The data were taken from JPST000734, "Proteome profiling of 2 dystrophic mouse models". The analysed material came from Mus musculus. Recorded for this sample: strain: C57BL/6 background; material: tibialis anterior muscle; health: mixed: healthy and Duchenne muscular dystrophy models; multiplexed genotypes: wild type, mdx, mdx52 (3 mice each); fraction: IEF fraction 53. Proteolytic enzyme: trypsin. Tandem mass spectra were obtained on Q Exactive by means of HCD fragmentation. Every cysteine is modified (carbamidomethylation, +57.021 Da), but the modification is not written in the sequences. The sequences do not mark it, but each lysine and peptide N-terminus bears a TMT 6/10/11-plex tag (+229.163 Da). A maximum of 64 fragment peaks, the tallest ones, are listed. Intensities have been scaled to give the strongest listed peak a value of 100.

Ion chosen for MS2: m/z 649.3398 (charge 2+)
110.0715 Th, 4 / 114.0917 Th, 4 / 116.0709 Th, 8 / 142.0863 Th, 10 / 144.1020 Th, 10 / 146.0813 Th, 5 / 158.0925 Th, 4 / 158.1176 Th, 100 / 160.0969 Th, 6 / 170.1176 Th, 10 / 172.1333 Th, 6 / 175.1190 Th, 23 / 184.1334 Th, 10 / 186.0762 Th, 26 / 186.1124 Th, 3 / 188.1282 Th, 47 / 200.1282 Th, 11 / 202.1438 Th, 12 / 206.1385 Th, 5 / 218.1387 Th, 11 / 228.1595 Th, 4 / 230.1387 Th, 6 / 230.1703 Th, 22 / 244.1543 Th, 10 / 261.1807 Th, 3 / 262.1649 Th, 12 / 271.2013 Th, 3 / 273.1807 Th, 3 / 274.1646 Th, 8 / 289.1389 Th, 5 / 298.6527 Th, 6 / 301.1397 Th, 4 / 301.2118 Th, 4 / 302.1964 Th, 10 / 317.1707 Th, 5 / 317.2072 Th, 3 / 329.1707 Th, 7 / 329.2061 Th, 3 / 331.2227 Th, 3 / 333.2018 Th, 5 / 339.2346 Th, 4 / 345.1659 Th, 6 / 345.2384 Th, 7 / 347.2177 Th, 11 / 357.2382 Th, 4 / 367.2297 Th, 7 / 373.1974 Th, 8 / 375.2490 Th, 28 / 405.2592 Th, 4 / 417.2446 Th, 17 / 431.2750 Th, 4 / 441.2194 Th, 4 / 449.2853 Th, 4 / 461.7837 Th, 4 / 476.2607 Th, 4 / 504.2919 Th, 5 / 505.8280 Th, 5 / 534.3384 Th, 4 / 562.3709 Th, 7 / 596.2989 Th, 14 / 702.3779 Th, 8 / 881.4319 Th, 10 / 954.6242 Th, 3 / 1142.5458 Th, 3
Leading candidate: HNDVADLER - 95%
Modifications: only the fixed ones
Chemical formula: C51[13C]4H89N16[15N]O19
Calculated monoisotopic mass: 1296.6625 Da
Precursor error: +1.9 ppm
Share of listed intensity explained: 19%
Observed mass: 1296.665 Da
Fragment ions:
- y1, 175.12
- intact tag, 230.17
- y3, 417.24
- b3, 596.30
- b6, 881.43
- y6, 702.38
- b1, 367.23
- b6^2, 441.22
- y1-NH3, 158.09
- a1, 339.23
- immonium H, 110.07